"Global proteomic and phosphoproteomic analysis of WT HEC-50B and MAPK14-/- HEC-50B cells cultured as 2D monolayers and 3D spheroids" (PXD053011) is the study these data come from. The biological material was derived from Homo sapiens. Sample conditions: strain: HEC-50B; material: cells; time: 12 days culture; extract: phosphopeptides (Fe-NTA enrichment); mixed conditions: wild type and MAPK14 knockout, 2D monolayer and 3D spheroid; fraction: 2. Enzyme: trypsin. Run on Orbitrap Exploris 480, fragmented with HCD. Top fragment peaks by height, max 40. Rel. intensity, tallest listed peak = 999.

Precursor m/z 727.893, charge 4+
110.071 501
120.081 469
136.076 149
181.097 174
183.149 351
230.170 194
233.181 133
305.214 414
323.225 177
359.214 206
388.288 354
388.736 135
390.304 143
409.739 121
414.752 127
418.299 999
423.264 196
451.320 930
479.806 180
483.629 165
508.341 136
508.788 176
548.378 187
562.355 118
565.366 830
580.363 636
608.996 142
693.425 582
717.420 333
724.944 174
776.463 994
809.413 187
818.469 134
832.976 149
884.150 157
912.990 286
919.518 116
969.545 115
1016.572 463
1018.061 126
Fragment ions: 418.30 -> b1, 776.46 -> b4-H3PO4, 451.32 -> y1, 565.37 -> b2, 580.36 -> y2, 693.43 -> b3, 110.07 -> H immonium, 120.08 -> F immonium, 1016.57 -> y6, 305.21 -> intact tag, 717.42 -> y3, 912.99 -> y10++, 359.21 -> y3++, 809.41 -> int. C[Carbamidomethyl]TDK[TMTpro], 508.79 -> y6++, 724.94 -> y7++, 483.63 -> y7+++, 832.98 -> y9++, 390.30 -> a1, 609.00 -> y10+++, 818.47 -> y4, 1018.06 -> y12++, 409.74 -> y4++, 562.36 -> y2-H2O, 919.52 -> y5
Ranking:
1. [TMTpro]-LFQT[Phospho]PIC[Carbamidomethyl]TDK[TMTpro]PTTHEK[TMTpro], 99%
PTMs: a TMTpro tag on the N-terminus, phosphorylation on T4, carbamidomethylation on C7, a TMTpro tag on K10 and a TMTpro tag on K16 | Elemental formula: C108[13C]21H210N25[15N]6O39PS | Calculated monoisotopic mass: 2907.5387 Da | Intensity explained: 77% | Bond coverage: 13 of 15 | Protein: Proliferation marker protein Ki-67 (MKI67, P46013) | Precursor neutral mass: 2907.543 Da